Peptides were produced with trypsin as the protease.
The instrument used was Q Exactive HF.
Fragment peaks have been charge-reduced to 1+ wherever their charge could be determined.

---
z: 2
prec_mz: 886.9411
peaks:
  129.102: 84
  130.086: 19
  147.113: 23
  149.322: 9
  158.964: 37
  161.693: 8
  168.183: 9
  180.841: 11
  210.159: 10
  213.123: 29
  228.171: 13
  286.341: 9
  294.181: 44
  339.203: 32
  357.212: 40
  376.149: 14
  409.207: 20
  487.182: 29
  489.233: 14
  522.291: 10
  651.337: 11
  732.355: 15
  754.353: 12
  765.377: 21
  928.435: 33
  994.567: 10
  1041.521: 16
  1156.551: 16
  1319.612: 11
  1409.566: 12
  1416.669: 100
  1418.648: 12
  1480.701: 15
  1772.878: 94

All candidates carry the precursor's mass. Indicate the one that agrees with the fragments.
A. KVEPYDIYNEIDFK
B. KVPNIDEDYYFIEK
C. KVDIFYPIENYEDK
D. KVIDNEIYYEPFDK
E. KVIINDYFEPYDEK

A
Matched b and y ions stand at 14 for A, 3 for B, 2 for C, 3 for D and 2 for E.

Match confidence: 99%
Ion assignments:
- 129.102: y1-H2O
- 130.086: y1-NH3
- 147.113: y1
- 210.159: b2-H2O
- 228.171: b2
- 294.181: y2
- 339.203: b3-H2O
- 357.212: b3
- 376.149: internal-PYD
- 409.207: y3
- 489.233: internal-VEPY
- 522.291: y4
- 651.337: y5
- 732.355: b6
- 765.377: y6
- 928.435: y7
- 1041.521: y8
- 1156.551: y9
- 1319.612: y10
- 1416.669: y11
- 1772.878: prec